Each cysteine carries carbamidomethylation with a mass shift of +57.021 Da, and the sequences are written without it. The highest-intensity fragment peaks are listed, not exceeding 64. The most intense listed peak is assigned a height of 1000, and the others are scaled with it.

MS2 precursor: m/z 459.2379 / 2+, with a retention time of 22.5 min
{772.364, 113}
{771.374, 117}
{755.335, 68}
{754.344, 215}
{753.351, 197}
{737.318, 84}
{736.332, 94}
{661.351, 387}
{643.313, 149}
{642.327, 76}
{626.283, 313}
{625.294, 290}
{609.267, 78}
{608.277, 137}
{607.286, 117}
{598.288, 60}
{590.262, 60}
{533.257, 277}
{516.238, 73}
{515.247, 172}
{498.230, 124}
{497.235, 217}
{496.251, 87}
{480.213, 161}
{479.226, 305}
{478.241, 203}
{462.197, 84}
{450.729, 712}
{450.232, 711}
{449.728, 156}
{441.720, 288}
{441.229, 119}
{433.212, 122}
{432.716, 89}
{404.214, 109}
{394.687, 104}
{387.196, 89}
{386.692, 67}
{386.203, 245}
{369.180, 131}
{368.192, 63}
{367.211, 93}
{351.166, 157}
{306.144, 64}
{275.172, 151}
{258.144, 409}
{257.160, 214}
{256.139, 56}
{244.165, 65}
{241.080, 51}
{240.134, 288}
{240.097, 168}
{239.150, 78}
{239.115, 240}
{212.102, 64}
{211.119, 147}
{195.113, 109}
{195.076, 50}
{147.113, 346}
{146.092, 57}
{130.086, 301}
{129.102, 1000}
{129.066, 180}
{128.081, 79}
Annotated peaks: 147.113 y1 +K, 275.172 y2 +Q, 404.214 y3 +E, 533.257 y4 +E, 661.351 y5 +K, 129.102 y1-H2O, 130.086 y1-NH3, 257.160 y2-H2O, 258.144 y2-NH3, 386.203 y3-H2O, 515.247 y4-H2O, 386.692 y6-NH3^2+, 239.115 b2-H2O, 240.097 b2-NH3, 367.211 b3-H2O, 368.192 b3-NH3, 496.251 b4-H2O, 497.235 b4-NH3, 625.294 b5-H2O, 626.283 b5-NH3, 753.351 b6-H2O, 754.344 b6-NH3, 450.232 prec-H2O^2+, 450.729 prec-NH3^2+
Assignment: QQKEEQK
Reliability: high, 99%
Modified residues: none
Formula: C37H64N12O15
Calculated monoisotopic mass: 916.4614 Da
Matched intensity: 60%
Cleavages seen: 5 of 6
Neutral mass: 916.461 Da
Order taken from the database: none

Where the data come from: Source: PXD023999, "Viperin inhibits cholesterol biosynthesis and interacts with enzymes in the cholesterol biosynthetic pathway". Material from Homo sapiens was analysed. The study asks how the antiviral protein viperin affects cholesterol biosynthesis and which proteins it binds. FLAG-tagged viperin or empty vector was expressed in HEK293T cells, and anti-FLAG immunoprecipitates were analysed by label-free proteomics in triplicate to define the viperin interactome. Conditions of this sample: strain: HEK293T; material: cells; genotype: 3x-FLAG empty vector; treatment: anti-FLAG pull-down; extract: anti-FLAG immunoprecipitation. Protease for the digest: trypsin. Instrument and fragmentation method: Orbitrap Fusion, HCD.